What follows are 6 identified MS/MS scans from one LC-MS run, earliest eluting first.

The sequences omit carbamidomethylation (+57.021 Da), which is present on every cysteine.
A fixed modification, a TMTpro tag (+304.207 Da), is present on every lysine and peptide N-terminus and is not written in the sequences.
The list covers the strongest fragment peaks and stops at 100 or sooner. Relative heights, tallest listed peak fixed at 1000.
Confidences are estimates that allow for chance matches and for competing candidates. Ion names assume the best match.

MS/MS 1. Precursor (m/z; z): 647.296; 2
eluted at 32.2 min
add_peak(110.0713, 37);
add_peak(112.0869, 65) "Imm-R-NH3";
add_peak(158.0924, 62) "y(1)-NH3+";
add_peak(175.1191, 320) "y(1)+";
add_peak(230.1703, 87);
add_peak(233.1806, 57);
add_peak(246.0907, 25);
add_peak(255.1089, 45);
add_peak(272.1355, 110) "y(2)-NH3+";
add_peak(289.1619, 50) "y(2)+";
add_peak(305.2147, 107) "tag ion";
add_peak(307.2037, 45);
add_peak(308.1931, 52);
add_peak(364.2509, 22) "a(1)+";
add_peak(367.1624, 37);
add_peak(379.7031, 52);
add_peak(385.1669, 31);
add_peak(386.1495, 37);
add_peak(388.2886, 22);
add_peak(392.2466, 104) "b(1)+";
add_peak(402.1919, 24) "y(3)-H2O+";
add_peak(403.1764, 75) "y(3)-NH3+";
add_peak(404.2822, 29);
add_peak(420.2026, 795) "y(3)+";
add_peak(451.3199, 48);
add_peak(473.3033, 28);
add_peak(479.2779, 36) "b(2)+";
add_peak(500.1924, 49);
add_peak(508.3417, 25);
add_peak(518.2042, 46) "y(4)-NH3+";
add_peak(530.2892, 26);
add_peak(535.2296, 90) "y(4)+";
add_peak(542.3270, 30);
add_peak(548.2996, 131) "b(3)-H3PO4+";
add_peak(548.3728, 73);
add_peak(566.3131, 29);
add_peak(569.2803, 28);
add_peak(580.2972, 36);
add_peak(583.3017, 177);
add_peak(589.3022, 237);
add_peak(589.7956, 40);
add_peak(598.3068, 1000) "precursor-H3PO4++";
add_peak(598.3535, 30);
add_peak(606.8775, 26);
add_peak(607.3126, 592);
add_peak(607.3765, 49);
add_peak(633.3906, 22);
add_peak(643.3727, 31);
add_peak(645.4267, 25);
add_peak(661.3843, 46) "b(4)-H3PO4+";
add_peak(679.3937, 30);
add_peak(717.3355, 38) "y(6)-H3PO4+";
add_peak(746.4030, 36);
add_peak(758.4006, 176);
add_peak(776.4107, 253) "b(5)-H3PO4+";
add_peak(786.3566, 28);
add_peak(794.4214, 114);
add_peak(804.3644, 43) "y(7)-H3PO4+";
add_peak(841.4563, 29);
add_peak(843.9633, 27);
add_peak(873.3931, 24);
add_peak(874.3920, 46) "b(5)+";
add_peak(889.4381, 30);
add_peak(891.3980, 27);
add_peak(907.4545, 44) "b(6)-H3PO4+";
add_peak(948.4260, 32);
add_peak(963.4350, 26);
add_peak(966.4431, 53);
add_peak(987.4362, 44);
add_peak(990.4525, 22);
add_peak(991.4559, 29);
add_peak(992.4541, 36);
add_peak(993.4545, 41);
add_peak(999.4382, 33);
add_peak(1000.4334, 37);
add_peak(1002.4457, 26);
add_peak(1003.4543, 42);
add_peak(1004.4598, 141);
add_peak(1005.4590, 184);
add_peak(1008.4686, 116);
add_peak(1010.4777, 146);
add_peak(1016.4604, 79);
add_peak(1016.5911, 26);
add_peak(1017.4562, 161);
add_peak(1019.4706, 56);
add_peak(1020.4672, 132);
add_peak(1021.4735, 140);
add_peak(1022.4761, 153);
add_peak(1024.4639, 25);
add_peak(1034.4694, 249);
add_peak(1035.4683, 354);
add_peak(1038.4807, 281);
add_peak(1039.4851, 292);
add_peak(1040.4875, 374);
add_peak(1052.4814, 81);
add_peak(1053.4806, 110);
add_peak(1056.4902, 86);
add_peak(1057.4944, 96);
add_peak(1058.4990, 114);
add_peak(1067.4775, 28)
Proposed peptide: SSS(ph)LDMNR
Reliability: confident

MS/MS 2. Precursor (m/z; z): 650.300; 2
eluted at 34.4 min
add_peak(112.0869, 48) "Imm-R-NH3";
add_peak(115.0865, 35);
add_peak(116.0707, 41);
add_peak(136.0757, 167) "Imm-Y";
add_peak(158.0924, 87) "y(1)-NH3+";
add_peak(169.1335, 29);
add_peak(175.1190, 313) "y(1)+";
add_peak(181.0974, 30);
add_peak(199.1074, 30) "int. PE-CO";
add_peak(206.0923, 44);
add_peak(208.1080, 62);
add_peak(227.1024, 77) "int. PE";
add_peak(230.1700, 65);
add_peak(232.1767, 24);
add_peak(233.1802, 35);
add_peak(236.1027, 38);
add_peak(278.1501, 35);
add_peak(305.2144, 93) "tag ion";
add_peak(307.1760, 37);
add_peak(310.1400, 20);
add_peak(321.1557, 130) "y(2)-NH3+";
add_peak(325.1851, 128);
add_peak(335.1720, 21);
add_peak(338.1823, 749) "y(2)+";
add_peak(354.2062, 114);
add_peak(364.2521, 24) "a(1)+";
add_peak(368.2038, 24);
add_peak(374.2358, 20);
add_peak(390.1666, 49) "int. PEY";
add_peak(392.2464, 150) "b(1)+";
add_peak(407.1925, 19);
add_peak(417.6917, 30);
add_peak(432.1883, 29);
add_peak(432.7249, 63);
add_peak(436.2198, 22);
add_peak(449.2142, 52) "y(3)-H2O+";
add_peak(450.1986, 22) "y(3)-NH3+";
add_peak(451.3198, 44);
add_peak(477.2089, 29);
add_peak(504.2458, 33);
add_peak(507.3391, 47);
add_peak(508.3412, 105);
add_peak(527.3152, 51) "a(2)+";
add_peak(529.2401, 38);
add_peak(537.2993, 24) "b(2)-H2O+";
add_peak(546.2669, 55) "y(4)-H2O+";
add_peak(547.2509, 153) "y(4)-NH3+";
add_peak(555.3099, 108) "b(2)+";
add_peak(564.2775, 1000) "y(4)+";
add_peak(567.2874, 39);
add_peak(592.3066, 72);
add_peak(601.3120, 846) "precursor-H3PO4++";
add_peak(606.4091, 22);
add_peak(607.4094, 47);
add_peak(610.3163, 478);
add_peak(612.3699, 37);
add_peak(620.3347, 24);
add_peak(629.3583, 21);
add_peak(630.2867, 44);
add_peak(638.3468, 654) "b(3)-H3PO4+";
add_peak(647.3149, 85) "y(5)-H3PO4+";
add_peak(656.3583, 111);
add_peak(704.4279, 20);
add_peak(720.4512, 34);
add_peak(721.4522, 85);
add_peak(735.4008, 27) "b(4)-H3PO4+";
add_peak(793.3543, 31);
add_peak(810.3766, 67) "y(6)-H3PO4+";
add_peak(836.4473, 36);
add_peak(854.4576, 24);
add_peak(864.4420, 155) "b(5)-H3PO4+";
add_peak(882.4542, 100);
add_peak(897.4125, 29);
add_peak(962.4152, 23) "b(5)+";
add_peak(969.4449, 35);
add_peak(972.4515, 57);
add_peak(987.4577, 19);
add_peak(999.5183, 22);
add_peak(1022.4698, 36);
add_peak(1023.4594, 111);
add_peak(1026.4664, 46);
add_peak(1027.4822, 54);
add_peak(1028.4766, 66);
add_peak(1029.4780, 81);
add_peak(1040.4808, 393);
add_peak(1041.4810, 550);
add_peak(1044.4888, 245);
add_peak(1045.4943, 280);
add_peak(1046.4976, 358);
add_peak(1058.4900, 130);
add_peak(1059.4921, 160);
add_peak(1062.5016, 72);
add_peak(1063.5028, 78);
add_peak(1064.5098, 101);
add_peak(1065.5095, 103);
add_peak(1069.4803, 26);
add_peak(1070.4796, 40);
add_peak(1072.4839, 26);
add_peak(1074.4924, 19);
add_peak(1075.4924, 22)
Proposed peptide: SYT(ph)PEYR
Reliability: confident

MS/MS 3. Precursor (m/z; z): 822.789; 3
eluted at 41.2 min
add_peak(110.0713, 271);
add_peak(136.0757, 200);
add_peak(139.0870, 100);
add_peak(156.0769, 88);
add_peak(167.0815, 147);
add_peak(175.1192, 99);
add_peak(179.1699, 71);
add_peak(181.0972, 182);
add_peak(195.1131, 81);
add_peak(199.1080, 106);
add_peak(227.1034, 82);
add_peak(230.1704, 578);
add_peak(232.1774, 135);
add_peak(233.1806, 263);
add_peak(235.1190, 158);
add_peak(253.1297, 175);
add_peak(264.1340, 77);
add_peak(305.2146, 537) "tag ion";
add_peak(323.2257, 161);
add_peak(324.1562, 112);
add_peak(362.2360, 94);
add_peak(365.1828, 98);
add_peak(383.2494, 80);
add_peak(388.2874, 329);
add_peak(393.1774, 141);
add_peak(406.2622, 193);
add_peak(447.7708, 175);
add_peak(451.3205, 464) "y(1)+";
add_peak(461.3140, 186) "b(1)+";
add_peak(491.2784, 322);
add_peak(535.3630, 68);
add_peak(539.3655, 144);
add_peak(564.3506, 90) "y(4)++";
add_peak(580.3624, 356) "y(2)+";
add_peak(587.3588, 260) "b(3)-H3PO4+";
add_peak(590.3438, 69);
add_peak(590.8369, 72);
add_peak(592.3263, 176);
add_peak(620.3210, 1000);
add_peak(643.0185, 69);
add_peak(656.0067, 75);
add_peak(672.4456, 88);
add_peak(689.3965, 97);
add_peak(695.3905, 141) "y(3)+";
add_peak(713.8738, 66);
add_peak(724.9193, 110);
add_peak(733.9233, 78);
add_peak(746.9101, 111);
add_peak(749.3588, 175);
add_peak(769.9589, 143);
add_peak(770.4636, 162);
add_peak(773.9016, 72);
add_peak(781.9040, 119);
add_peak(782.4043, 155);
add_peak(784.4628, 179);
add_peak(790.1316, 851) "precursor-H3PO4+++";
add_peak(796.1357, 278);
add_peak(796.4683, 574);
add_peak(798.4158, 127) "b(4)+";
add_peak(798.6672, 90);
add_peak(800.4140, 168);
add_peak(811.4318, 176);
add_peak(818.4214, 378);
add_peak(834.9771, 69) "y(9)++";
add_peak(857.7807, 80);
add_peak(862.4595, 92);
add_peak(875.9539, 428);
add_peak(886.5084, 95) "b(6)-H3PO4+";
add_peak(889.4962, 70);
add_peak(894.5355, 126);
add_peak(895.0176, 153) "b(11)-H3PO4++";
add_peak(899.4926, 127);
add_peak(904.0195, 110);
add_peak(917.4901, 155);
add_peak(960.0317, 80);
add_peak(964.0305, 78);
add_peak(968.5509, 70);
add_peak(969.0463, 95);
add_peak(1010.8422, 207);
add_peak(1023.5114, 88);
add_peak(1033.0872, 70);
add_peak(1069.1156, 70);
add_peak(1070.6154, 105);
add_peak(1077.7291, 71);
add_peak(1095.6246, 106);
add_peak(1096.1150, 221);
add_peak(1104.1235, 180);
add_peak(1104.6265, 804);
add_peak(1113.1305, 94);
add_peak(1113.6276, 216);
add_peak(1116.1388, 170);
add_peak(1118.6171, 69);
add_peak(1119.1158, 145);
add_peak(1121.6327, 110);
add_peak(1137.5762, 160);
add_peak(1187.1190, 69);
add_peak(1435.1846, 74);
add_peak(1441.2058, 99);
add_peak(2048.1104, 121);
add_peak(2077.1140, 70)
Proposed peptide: RGS(ph)IGENQIKDEK
Reliability: confident

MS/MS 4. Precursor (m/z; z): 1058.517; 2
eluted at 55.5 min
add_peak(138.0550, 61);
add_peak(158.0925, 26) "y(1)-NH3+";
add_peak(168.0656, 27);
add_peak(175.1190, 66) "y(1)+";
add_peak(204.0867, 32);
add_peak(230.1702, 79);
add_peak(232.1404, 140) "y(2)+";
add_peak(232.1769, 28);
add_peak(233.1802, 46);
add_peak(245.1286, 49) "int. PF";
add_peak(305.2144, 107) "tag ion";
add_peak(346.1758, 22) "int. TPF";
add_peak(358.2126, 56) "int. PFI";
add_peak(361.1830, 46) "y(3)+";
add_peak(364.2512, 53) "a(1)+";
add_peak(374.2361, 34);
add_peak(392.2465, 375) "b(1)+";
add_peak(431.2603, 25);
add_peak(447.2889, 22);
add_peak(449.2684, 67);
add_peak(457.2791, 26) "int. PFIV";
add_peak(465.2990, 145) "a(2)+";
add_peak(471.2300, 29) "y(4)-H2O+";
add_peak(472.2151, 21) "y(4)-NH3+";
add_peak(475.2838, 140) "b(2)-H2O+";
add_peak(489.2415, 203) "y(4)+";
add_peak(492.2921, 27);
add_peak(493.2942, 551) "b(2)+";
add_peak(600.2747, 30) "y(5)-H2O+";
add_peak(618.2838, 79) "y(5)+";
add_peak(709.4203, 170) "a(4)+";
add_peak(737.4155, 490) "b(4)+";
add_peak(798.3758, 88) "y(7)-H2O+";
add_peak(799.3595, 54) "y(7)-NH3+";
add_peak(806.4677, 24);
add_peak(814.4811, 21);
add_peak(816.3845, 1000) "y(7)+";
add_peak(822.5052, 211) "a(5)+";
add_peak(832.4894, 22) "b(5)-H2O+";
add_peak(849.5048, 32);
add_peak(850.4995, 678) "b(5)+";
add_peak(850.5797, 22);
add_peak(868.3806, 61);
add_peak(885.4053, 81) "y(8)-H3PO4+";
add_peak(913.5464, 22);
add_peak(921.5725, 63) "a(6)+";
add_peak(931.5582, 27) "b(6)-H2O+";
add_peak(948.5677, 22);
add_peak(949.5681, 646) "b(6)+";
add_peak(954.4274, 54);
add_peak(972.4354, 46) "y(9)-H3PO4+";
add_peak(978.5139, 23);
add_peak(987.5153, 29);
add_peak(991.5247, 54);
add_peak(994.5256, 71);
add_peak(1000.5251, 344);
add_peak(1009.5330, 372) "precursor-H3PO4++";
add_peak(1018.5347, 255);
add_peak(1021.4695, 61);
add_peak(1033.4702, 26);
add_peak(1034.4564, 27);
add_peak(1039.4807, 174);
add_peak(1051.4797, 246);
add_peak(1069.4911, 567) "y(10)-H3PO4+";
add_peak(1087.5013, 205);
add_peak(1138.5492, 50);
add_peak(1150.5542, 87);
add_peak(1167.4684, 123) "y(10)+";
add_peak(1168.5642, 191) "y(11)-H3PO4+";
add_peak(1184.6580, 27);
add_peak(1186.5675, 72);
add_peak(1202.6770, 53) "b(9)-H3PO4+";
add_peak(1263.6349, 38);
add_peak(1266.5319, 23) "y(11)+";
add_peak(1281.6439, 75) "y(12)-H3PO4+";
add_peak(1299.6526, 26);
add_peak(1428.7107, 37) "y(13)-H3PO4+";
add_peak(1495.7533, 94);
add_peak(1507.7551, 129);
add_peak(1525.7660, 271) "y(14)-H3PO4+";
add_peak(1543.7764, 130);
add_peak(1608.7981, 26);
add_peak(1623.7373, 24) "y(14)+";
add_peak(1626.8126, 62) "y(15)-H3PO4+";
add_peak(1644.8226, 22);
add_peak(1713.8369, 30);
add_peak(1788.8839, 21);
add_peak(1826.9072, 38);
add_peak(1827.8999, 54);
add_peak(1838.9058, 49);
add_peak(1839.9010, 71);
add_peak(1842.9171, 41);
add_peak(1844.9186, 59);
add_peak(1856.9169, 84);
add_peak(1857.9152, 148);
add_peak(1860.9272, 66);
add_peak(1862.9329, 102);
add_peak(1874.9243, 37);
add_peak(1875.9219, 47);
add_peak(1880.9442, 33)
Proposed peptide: STPFIVPSS(ph)PTEQEGR
Reliability: fairly confident

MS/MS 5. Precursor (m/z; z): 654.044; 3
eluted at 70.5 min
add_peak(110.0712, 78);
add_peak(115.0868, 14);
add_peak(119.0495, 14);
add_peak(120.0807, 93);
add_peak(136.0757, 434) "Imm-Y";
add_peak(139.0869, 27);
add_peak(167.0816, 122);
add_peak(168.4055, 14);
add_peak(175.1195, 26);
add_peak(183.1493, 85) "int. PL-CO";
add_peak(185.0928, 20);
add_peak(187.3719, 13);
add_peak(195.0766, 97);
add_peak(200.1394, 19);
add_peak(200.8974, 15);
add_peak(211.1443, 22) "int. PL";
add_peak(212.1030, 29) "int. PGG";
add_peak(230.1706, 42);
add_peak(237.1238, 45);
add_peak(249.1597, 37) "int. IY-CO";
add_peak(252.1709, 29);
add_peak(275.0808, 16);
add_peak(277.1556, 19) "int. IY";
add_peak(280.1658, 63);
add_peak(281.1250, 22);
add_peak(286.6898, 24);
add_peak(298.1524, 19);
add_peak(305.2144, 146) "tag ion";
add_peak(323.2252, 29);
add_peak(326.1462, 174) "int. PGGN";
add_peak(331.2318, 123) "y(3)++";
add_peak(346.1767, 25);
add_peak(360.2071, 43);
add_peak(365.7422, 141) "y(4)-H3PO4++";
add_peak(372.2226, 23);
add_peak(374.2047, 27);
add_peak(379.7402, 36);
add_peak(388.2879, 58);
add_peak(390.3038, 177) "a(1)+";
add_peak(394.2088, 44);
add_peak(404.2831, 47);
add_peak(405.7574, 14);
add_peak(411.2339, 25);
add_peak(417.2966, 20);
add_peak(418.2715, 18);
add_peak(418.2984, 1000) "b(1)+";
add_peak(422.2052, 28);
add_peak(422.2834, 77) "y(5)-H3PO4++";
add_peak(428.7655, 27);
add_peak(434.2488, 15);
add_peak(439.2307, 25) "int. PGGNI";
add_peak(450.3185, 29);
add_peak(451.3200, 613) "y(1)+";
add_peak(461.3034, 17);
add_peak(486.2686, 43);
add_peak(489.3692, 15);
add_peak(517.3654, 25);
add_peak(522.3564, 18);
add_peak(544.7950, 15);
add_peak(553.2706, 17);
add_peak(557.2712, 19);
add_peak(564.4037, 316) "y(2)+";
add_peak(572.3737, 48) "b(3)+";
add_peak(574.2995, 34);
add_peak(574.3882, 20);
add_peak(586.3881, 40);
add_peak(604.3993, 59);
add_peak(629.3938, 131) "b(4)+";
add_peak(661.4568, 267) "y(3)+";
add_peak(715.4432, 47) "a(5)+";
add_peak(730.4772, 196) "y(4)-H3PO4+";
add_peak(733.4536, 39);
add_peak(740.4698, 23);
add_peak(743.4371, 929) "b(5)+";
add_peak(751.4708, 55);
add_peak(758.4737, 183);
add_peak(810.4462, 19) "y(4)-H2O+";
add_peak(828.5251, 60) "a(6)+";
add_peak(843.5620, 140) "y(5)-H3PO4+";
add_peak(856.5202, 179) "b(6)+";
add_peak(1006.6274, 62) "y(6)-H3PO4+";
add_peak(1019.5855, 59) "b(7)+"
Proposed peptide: IPGGNIYIS(ph)PLK
Reliability: confident

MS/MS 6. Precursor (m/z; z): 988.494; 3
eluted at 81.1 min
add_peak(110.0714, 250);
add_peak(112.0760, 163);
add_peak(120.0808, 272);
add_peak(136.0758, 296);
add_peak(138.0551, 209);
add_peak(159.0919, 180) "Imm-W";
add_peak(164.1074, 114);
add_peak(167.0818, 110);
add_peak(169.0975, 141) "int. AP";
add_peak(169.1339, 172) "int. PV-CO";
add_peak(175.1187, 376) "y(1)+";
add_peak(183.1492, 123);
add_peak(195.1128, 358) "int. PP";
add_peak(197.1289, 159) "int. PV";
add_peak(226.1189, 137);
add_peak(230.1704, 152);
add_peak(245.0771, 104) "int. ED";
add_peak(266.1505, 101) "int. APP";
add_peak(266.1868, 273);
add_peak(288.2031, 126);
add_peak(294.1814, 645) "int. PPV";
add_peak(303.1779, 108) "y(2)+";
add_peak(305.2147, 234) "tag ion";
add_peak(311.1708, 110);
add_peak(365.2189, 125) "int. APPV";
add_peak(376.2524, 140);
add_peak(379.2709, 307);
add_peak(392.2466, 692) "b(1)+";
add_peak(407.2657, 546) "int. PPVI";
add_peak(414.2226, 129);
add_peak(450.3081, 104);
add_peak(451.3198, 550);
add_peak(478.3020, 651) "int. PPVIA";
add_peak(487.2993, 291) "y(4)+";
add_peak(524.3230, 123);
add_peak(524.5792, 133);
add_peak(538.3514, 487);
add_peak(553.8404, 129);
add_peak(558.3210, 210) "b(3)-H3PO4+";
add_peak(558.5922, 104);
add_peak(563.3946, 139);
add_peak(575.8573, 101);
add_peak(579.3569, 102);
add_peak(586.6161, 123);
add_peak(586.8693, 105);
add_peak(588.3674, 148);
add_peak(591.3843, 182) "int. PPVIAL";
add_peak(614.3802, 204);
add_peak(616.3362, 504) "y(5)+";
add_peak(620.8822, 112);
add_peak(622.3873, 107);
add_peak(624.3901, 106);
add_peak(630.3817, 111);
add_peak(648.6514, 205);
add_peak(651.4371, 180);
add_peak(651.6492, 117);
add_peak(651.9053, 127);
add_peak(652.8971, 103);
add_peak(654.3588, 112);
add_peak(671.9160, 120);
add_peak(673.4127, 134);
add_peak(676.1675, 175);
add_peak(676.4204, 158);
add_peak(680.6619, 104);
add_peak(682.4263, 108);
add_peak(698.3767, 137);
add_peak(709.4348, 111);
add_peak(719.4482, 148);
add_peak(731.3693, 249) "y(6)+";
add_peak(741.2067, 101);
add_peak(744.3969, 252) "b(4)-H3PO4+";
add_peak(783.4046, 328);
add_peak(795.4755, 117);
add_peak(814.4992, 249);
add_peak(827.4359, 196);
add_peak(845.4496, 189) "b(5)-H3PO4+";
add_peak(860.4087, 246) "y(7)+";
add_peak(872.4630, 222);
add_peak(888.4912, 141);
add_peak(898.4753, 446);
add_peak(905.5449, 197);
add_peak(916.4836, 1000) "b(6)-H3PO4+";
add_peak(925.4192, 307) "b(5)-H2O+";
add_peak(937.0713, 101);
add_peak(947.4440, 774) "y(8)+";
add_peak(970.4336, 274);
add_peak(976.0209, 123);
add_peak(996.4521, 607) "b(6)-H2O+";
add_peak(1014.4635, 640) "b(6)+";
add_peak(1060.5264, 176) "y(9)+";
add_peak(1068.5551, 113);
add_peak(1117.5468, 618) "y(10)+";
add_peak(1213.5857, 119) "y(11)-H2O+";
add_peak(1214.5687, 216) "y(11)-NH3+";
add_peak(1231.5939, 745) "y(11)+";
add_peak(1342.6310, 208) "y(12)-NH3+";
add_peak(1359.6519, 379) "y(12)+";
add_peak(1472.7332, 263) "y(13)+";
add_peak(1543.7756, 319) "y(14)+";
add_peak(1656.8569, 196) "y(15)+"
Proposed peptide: SPS(ph)WTAPPVIALQNGLSEDEALQR
Reliability: fairly confident

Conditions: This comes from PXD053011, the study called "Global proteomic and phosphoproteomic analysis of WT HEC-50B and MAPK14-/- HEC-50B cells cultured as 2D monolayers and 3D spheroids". In terms of species, the sample is from Homo sapiens. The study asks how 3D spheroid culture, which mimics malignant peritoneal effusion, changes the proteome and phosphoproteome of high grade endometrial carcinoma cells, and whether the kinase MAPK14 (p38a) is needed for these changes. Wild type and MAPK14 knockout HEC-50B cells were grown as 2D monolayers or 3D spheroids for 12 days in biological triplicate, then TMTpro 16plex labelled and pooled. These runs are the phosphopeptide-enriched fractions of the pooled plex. Sample conditions: strain: HEC-50B; material: cells; time: 12 days culture; extract: phosphopeptides (Fe-NTA enrichment); mixed conditions: wild type and MAPK14 knockout, 2D monolayer and 3D spheroid; fraction: 4. The peptides come from proteins digested with trypsin. Spectra were acquired by HCD fragmentation; the instrument was Orbitrap Exploris 480.